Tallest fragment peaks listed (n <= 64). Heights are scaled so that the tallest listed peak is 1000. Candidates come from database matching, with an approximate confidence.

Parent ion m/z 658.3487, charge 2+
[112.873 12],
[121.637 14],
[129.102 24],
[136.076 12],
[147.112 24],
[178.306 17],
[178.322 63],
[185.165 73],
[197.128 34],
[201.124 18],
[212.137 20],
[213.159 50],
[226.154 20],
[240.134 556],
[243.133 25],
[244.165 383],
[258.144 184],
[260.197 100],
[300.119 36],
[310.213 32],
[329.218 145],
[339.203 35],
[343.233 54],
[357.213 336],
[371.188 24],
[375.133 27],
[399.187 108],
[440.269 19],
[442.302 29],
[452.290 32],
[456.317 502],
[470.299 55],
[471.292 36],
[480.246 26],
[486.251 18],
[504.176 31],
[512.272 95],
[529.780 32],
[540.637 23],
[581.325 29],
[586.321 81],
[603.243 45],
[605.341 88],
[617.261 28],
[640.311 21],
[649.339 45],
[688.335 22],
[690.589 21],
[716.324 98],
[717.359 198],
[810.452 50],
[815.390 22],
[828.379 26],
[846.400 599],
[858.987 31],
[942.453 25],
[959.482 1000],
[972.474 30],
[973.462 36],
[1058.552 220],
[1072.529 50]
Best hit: GSLVIEMDQVPK
Assignment confidence: 0.99
PTMs: none; Calculated mass: 1314.6853 Da; Error: -1.9 ppm; Explained intensity: 74%; Bonds covered: 9 of 11; Residues whose order the peaks leave open: G1-L3
Peak identities:
- y1, 147.112
- y2, 244.165
- y3, 343.233
- y4, 471.292
- y5, 586.321
- y6, 717.359
- y7, 846.400
- y8, 959.482
- y8^2, 480.246
- y9, 1058.552
- y9^2, 529.780
- b3, 258.144
- b4, 357.213
- b5, 470.299
- b9, 973.462
- b10, 1072.529
- y1-H2O, 129.102
- y2-H2O, 226.154
- y8-NH3, 942.453
- b3-H2O, 240.134
- b4-H2O, 339.203
- b5-H2O, 452.290
- b6-H2O, 581.325
- a4, 329.218
- a5, 442.302
- prec-H2O^2, 649.339
- internal LV-CO, 185.165
- internal VP, 197.128
- internal SL, 201.124
- internal LV, 213.159
- internal IE, 243.133
- internal MDQ, 375.133
- internal EMDQ, 504.176

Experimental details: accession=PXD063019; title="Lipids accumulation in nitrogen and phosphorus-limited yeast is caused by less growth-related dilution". Species in the dataset: Yarrowia lipolytica and Rhodotorula toruloides. Sample details: strain: IFO0880; material: cells; method: label-free data-dependent acquisition, Orbitrap Fusion Lumos. The proteins had been digested by trypsin. The peptide ions were fragmented by HCD.